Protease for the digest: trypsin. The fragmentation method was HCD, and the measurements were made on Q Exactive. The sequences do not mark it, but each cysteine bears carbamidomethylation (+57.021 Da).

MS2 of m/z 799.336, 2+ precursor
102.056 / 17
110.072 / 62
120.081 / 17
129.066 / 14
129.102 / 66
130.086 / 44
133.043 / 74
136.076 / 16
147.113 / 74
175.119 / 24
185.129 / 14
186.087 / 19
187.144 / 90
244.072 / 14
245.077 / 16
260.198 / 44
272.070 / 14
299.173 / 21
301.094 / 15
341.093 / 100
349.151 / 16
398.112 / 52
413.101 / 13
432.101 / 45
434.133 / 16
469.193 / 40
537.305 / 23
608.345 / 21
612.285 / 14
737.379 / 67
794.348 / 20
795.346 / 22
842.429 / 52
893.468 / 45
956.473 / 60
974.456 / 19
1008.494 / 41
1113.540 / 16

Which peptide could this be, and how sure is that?
(-17.03)-QCCGTDGVEANYIK, 0.99

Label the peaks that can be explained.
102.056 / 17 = imm. E
110.072 / 62 = ?
120.081 / 17 = ?
129.066 / 14 = ?
129.102 / 66 = y1-H2O
130.086 / 44 = y1-NH3
133.043 / 74 = imm. C(cam)
136.076 / 16 = imm. Y
147.113 / 74 = y1
175.119 / 24 = ?
185.129 / 14 = ?
186.087 / 19 = ?
187.144 / 90 = ?
244.072 / 14 = a2
245.077 / 16 = ?
260.198 / 44 = y2
272.070 / 14 = b2
299.173 / 21 = ?
301.094 / 15 = ?
341.093 / 100 = ?
349.151 / 16 = int ANY
398.112 / 52 = ?
413.101 / 13 = ?
432.101 / 45 = b3
434.133 / 16 = int CGTD
469.193 / 40 = ?
537.305 / 23 = y4
608.345 / 21 = y5
612.285 / 14 = ?
737.379 / 67 = y6
794.348 / 20 = ?
795.346 / 22 = ?
842.429 / 52 = ?
893.468 / 45 = y8
956.473 / 60 = ?
974.456 / 19 = ?
1008.494 / 41 = y9
1113.540 / 16 = ?

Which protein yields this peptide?
Splicing factor 3B subunit 1 (SF3B1, O75533), residues 794 to 807.